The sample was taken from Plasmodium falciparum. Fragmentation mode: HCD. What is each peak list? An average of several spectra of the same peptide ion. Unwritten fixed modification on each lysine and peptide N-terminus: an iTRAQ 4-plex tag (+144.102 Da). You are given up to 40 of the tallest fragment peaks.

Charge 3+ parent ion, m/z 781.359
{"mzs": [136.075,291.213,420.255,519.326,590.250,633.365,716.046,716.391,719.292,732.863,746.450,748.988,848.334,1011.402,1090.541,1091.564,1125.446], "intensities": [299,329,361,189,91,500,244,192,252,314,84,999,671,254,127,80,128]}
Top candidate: DDTNEEYNQNDNINVEK, probability 0.99
PTMs: only the fixed ones
Elemental formula: C90[13C]6H148N26[15N]2O40
Calculated monoisotopic mass: 2341.0550 Da
Matched intensity: 62%
Backbone bonds with an ion: 10 of 16
Residues the ladder does not order: D1-N4, Q9-N12
Fragment matches: 291.21 -> y(1), 420.26 -> y(2), 519.33 -> y(3), 633.37 -> y(4), 746.45 -> y(5), 590.25 -> b(4), 719.29 -> b(5), 848.33 -> b(6), 1011.40 -> b(7), 1125.45 -> b(8), 136.08 -> imm. Y